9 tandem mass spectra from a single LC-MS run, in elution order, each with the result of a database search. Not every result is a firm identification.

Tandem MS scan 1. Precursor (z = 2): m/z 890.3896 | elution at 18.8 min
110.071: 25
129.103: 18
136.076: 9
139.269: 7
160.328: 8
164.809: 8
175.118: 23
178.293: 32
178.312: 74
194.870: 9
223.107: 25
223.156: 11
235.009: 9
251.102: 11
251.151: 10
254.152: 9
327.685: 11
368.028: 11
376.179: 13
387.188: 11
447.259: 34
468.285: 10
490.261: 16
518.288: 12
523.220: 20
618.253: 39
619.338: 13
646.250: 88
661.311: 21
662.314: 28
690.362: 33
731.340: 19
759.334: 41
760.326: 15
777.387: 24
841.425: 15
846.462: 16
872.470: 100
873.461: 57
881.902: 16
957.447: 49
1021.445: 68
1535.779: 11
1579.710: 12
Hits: {"SYEEHIPYTHM(ox)N(deam)GGK": "80%"}
Interpreted peaks: 523.220 (y5); 1021.445 (y9); 251.102 (b2 +SY); 646.250 (b5 +EEH); 759.334 (b6 +I); 129.103 (y1-H2O); 957.447 (y9-CH4SO); 223.107 (a2); 618.253 (a5); 731.340 (a6); 110.071 (immonium H); 136.076 (immonium Y)

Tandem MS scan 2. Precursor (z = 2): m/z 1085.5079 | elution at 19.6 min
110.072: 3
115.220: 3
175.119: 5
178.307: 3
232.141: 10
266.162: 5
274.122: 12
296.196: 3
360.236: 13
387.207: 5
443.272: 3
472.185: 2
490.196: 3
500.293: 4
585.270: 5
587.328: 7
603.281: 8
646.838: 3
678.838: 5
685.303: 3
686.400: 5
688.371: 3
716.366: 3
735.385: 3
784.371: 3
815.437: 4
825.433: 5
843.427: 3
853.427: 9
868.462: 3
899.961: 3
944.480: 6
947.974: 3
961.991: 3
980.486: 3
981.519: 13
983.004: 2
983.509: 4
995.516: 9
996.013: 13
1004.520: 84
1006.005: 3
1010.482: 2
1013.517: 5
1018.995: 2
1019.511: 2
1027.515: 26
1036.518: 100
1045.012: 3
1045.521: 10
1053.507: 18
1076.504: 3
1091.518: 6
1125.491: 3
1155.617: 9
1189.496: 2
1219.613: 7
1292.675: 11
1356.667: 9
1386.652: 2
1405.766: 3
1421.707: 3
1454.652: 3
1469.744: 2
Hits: {"LC(cam)LSEIHKM(ox)EEVSGT(ph)KGR": "85%", "LC(cam)LSEIHKM(ox)EEVS(ph)GTKGR": "10%"}
Molecular formula: C86H149N26O33PS2
Calculated monoisotopic mass: 2168.9959 Da
Mass error: +2.4 ppm
Intensity explained: 59%
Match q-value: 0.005
Taxon: Homo sapiens
Interpreted peaks (best match): 175.119 (y1 +R); 232.141 (y2 +G); 360.236 (y3 +K); 685.303 (y6 +SGT(ph)); 784.371 (y7 +V); 1189.496 (y10 +M(ox)EE); 1454.652 (y12 +HK); 274.122 (b2 +LC(cam)); 387.207 (b3 +L); 603.281 (b5 +SE); 716.366 (b6 +I); 853.427 (b7 +H); 981.519 (b8 +K); 1386.652 (b11 +M(ox)EE); 443.272 (y4-H3PO4); 500.293 (y5-H3PO4); 587.328 (y6-H3PO4); 686.400 (y7-H3PO4); 815.437 (y8-H3PO4); 944.480 (y9-H3PO4); 1091.518 (y10-H3PO4); 1125.491 (y10-CH4SO); 1219.613 (y11-H3PO4); 1356.667 (y12-H3PO4); 678.838 (y12-H3PO4 2+); 1469.744 (y13-H3PO4); 735.385 (y13-H3PO4 2+); 899.961 (y16-H3PO4 2+); 585.270 (b5-H2O); 1421.707 (b12-CH4SO); 688.371 (a6); 825.433 (a7); 1036.518 (precursor-H3PO4 2+); 1053.507 (precursor-CH4SO 2+); 1076.504 (precursor-H2O 2+); 266.162 (internal HK); 490.196 (internal C(cam)LSE); 110.072 (immonium H)

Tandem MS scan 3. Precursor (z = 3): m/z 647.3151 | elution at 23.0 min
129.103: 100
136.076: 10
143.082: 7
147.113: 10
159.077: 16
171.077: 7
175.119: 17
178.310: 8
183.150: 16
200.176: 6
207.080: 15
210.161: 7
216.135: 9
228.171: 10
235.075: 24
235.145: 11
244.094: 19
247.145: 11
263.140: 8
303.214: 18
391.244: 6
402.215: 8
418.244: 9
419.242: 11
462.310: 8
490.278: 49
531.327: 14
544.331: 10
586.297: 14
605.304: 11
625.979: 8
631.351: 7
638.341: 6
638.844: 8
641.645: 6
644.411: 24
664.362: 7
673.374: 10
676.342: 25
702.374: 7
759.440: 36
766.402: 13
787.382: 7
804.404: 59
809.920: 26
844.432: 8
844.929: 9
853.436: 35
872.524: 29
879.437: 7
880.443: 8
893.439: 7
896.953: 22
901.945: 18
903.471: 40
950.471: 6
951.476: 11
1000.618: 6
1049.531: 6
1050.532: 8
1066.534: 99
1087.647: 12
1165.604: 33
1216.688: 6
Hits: {"M(ox)SSSE(cam)EESKIDLLDRK": "70%", "M(ox)SSSEE(cam)ESKIDLLDRK": "5%"}
Interpreted peaks (best match): 147.113 (y1 +K); 303.214 (y2 +R); 418.244 (y3 +D); 531.327 (y4 +L); 644.411 (y5 +L); 759.440 (y6 +D); 872.524 (y7 +I); 1000.618 (y8 +K); 1087.647 (y9 +S); 544.331 (y9 2+); 1216.688 (y10 +E); 673.374 (y11 2+ +E); 766.402 (y12 2+ +E(cam)); 809.920 (y13 2+ +S); 853.436 (y14 2+ +S); 896.953 (y15 2+ +S); 235.075 (b2 +M(ox)S); 129.103 (y1-H2O); 664.362 (y11-H2O 2+); 844.432 (y14-H2O 2+); 844.929 (y14-NH3 2+); 171.077 (b2-CH4SO); 207.080 (a2); 625.979 (precursor-CH4SO 3+); 641.645 (precursor-NH3 3+)

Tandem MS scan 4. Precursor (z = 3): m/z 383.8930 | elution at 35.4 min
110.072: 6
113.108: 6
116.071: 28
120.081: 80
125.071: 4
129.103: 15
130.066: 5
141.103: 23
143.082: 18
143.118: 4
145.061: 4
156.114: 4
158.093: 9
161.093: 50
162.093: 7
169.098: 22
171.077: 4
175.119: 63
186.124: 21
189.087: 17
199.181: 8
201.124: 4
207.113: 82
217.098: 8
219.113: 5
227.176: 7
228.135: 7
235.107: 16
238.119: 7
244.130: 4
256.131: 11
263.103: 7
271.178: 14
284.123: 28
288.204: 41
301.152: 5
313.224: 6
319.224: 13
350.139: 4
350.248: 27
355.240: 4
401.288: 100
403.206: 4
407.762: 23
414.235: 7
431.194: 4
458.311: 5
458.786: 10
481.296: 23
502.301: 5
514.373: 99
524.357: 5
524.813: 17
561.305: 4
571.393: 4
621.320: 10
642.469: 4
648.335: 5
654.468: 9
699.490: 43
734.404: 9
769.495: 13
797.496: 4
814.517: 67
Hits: {"TSFDK(cam)ILLR": "70%"}
Interpreted peaks: 175.119 (y1 +R); 288.204 (y2 +L); 401.288 (y3 +L); 514.373 (y4 +I); 699.490 (y5 +K(cam)); 350.248 (y5 2+); 814.517 (y6 +D); 407.762 (y6 2+); 481.296 (y7 2+ +F); 524.813 (y8 2+ +S); 189.087 (b2 +TS); 158.093 (y1-NH3); 271.178 (y2-NH3); 797.496 (y6-NH3); 171.077 (b2-H2O); 161.093 (a2); 199.181 (internal IL-CO); 207.113 (internal SF-CO); 217.098 (internal SF-H2O); 227.176 (internal IL); 235.107 (internal SF); 263.103 (internal FD); 301.152 (internal DK(cam)); 414.235 (internal DK(cam)I); 561.305 (internal FDK(cam)I); 120.081 (immonium F)

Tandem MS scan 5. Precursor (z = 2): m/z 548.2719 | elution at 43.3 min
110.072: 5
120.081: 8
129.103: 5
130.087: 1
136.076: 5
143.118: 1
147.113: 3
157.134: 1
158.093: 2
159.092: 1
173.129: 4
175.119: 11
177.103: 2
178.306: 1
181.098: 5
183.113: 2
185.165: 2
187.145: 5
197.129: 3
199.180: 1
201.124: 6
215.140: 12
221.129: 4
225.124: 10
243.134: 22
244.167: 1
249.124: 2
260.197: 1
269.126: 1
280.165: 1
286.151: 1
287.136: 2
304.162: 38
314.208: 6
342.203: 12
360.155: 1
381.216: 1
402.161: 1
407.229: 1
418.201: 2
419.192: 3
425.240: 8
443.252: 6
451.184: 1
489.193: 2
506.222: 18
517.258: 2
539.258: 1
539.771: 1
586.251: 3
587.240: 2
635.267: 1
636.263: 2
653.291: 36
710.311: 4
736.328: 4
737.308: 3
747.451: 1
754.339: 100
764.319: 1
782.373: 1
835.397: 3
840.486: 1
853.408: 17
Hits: {"(fo)-TLVTFSDER": "90%"}
Molecular formula: C47H74N12O18
Calculated monoisotopic mass: 1094.5244 Da
Mass error: +4.4 ppm
Intensity explained: 83%
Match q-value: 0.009
Taxon: Homo sapiens
Interpreted peaks: 175.119 (y1 +R); 304.162 (y2 +E); 419.192 (y3 +D); 506.222 (y4 +S); 653.291 (y5 +F); 754.339 (y6 +T); 853.408 (y7 +V); 243.134 (b2 +(fo)-TL); 342.203 (b3 +V); 443.252 (b4 +T); 158.093 (y1-NH3); 286.151 (y2-H2O); 287.136 (y2-NH3); 402.161 (y3-NH3); 489.193 (y4-NH3); 636.263 (y5-NH3); 736.328 (y6-H2O); 737.308 (y6-NH3); 835.397 (y7-H2O); 418.201 (y7-H2O 2+); 225.124 (b2-H2O); 425.240 (b4-H2O); 215.140 (a2); 314.208 (a3); 173.129 (internal VT-CO); 183.113 (internal VT-H2O); 201.124 (internal VT); 221.129 (internal TF-CO); 249.124 (internal TF); 451.184 (internal TFSD); 120.081 (immonium F)

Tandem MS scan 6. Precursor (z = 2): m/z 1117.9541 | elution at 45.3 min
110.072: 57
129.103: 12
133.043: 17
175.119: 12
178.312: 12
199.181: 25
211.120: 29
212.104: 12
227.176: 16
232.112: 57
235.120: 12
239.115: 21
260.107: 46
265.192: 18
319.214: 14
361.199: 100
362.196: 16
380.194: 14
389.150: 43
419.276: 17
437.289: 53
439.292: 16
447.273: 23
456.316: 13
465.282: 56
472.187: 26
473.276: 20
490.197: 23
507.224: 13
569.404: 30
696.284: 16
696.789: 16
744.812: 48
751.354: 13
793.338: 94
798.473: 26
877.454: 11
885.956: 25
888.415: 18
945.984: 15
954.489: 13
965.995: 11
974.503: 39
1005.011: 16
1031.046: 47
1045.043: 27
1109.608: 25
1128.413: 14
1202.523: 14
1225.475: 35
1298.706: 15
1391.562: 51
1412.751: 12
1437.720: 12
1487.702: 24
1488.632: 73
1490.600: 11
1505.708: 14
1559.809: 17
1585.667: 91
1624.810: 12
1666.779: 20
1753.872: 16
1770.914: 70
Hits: {"C(cam)VETC(cam)PPPYY(ph)HFQDWR": "55%", "C(cam)VETC(cam)PPPY(ph)YHFQDWR": "45%"}
Taxon: Homo sapiens
Interpreted peaks (best match): 175.119 (y1 +R); 361.199 (y2 +W); 751.354 (y5 +FQD); 888.415 (y6 +H); 1391.562 (y9 +PYY(ph)); 696.284 (y9 2+); 744.812 (y10 2+ +P); 1585.667 (y11 +P); 793.338 (y11 2+); 260.107 (b2 +C(cam)V); 389.150 (b3 +E); 490.197 (b4 +T); 472.187 (b4-H2O); 133.043 (a1); 232.112 (a2); 110.072 (immonium H); 696.789 (y9 2+ M+1)

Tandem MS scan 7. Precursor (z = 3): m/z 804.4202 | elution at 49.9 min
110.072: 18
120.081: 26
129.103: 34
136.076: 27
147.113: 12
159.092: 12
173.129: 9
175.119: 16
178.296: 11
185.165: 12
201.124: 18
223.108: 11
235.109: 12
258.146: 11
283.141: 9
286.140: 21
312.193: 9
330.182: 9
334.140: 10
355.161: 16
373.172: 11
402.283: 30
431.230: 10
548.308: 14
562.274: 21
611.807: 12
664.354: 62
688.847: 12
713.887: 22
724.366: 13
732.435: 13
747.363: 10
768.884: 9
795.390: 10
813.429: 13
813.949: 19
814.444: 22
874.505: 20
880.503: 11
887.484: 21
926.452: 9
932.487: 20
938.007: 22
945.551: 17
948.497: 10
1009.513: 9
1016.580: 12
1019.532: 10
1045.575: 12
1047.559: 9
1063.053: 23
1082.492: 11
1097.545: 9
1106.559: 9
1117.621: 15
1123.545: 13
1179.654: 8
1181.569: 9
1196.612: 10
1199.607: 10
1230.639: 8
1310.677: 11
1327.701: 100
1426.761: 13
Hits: {"KVEHEISEGNVATAAAAALASAATK via the M+1 peak": "70%"}
Interpreted peaks: 147.113 (y1 +K); 548.308 (y6); 732.435 (y8 +AL); 874.505 (y10 +AA); 945.551 (y11 +A); 1016.580 (y12 +A); 1117.621 (y13 +T); 1009.513 (b9); 1123.545 (b10 +N); 562.274 (b10 2+); 611.807 (b11 2+ +V); 768.884 (b15 2+); 129.103 (y1-H2O); 688.847 (b13-H2O 2+); 724.366 (b14-H2O 2+); 795.390 (b16-H2O 2+); 110.072 (immonium H)
Probable second peptide in the scan: DGISYTFSIVPNALGKDDDVRK/3 at m/z 804.08, with 286.140 (b3); 373.172 (b4); 402.283 (y3); 747.363 (y6); 932.487 (y8); 1045.575 (y9); 1327.701 (y12)

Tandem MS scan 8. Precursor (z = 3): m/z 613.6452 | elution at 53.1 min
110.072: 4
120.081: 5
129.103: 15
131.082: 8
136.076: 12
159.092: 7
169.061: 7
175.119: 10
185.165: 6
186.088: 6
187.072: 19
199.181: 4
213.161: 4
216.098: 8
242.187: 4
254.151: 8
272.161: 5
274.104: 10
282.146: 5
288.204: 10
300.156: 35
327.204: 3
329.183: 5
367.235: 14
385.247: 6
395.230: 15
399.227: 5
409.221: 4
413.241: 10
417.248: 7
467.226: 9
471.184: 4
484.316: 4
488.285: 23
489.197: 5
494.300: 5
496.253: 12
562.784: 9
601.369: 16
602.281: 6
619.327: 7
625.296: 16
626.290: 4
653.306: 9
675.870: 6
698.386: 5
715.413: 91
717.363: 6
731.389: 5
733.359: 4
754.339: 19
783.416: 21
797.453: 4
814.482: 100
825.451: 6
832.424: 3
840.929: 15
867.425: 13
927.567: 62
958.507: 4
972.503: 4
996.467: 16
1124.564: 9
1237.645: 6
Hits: {"(cam)-TDSQILKELEESSFR": "65%", "TD(cam)SQILKELEESSFR": "20%"}
Taxon: Homo sapiens
Interpreted peaks (best match): 175.119 (y1 +R); 409.221 (y3 +SF); 496.253 (y4 +S); 625.296 (y5 +E); 754.339 (y6 +E); 867.425 (y7 +L); 996.467 (y8 +E); 1124.564 (y9 +K); 562.784 (y9 2+); 1237.645 (y10 +L); 619.327 (y10 2+); 675.870 (y11 2+ +I); 783.416 (y13 2+ +SQ); 840.929 (y14 2+ +D); 274.104 (b2 +(cam)-TD); 489.197 (b4 +SQ); 602.281 (b5 +I); 972.503 (b8 +LKE); 731.389 (y12-NH3 2+); 832.424 (y14-NH3 2+); 471.184 (b4-H2O); 825.451 (b7-H2O); 131.082 (a1); 329.183 (internal SQI); 484.316 (internal ILKE); 120.081 (immonium F)

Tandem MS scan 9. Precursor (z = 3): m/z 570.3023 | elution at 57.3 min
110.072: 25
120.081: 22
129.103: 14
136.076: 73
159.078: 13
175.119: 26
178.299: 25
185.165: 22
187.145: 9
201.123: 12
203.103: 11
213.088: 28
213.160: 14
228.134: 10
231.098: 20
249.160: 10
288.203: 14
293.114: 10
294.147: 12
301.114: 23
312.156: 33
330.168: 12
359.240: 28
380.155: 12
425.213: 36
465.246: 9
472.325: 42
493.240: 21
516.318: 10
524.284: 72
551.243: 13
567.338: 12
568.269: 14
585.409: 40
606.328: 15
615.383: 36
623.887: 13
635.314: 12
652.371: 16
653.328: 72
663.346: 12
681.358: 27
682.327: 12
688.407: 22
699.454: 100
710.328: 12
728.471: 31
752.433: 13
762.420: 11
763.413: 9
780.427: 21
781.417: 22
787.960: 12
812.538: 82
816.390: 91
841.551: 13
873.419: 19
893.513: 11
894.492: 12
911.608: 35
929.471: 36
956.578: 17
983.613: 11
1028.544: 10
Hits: {"E(cam)PNGLIVLYEVSYR": "35%", "(cam)-EPNGLIVLYEVSYR": "10%"}
Interpreted peaks (best match): 175.119 (y1 +R); 425.213 (y3 +SY); 524.284 (y4 +V); 653.328 (y5 +E); 816.390 (y6 +Y); 929.471 (y7 +L); 465.246 (y7 2+); 1028.544 (y8 +V); 568.269 (b5); 681.358 (b6 +I); 780.427 (b7 +V); 893.513 (b8 +L); 635.314 (y5-H2O); 380.155 (b3-H2O); 551.243 (b5-NH3); 663.346 (b6-H2O); 762.420 (b7-H2O); 159.078 (a1); 752.433 (a7); 136.076 (immonium Y)

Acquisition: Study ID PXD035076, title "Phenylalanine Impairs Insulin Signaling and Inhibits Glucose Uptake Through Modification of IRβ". Sample organism: Homo sapiens. The sample: strain: HepG2; material: cells; genotype: ectopic expression of FLAG-tagged insulin receptor; extract: anti-FLAG immunoprecipitation of insulin receptor, on-bead trypsin digest. Digestion: trypsin. Instrument = Orbitrap Fusion Lumos; fragmentation = HCD.